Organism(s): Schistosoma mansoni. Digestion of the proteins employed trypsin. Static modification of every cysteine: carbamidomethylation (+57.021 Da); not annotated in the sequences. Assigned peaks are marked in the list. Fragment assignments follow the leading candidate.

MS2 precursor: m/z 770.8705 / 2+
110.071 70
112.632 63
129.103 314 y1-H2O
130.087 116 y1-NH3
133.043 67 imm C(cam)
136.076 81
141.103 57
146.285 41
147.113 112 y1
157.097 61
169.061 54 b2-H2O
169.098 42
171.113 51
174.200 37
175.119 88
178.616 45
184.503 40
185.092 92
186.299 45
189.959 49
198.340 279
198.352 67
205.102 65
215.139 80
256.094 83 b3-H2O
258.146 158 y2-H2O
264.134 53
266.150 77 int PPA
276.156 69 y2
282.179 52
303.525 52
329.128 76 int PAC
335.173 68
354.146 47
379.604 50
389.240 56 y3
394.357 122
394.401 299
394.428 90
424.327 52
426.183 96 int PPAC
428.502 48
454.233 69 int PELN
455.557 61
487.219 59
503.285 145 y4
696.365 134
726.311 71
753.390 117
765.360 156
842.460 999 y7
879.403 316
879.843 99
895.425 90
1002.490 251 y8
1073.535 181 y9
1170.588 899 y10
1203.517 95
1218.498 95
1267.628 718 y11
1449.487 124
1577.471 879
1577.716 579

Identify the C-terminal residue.
K, lysine.

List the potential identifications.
{"EGSPPACPELNIEK": "confident, 99%"}

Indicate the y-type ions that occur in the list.
y1, y2, y3, y4, y7, y8, y9, y10 and y11.